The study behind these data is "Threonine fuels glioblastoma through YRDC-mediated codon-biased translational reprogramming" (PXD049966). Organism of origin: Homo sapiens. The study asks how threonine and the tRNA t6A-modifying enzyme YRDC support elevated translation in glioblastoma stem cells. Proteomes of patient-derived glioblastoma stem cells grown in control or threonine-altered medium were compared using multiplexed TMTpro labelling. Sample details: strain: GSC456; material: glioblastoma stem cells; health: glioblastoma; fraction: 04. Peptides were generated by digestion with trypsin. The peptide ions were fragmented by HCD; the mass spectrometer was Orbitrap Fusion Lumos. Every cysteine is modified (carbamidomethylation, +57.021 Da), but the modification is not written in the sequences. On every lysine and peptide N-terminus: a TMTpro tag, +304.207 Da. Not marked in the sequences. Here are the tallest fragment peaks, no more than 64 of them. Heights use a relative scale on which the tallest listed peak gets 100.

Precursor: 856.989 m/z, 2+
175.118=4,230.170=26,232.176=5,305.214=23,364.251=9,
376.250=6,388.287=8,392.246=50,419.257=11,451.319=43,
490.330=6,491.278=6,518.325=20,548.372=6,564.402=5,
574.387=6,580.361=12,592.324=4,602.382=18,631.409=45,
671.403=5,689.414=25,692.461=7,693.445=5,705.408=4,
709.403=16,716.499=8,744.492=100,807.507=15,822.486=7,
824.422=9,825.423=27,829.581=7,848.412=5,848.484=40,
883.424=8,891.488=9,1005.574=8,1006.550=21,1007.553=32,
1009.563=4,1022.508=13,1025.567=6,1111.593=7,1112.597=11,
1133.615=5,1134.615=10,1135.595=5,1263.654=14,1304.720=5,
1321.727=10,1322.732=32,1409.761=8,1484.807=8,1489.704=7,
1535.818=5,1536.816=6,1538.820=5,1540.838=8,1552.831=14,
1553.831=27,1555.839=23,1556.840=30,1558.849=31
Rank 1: SPLSW(ox)IEEK
Confidence: 0.75
Peak annotations: cleaved tag at 305.214; a1 at 364.251; b1 at 392.246; y1 at 451.319; a3 at 574.387; y2 at 580.361; b3 at 602.382; b4-H2O at 671.403; b4 at 689.414; y3 at 709.403; y4 at 822.486; b5 at 891.488; y5-H2O at 1006.550; y6 at 1111.593; b7 at 1133.615; y8 at 1321.727